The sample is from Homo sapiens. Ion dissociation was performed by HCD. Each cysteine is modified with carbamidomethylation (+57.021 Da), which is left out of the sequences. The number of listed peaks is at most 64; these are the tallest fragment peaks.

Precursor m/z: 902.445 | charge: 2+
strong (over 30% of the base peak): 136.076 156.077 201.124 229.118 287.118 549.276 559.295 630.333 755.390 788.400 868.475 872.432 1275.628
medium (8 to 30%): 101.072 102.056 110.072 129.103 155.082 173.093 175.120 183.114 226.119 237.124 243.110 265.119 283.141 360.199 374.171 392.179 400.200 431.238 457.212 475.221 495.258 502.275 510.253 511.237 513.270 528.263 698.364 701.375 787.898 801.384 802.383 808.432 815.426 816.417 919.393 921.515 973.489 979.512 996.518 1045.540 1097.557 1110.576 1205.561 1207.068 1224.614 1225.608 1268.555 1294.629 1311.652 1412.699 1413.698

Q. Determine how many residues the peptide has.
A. A total of 16 residues.

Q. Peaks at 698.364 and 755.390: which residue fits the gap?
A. Here the gap is 57.026, a match for glycine (G) with its residue mass of 57.021.

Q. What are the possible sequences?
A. EVYTSNNQLGGIQIMH
Confidence: strong

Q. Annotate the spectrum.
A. 101.072 is immonium Q, 102.056 is a1+, 110.072 is immonium H, 136.076 is immonium Y, 156.077 is y1+, 201.124 is a2+, 229.118 is b2+, 237.124 is int YT-CO, 243.110 is int NQ, 265.119 is int YT, 287.118 is y2+, 374.171 is b3-H2O+, 392.179 is b3+, 400.200 is y3+, 475.221 is b4-H2O+, 510.253 is y4-H2O+, 511.237 is y4-NH3+, 528.263 is y4+, 698.364 is y6+, 755.390 is y7+, 868.475 is y8+, 919.393 is b8-NH3+, 979.512 is y9-NH3+, 996.518 is y9+, 1110.576 is y10+, 1224.614 is y11+, 1225.608 is y11+ isotope, 1294.629 is y12-NH3+, 1311.652 is y12+, 1412.699 is y13+, 1413.698 is y13+ isotope

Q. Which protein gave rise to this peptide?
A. Acetyl-CoA carboxylase 1 (ACACA, Q13085), residues 1861 to 1876.

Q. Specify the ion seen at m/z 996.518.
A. That peak, m/z 996.518, is y9+: the last 9 residues (QLGGIQIMH), charge 1+.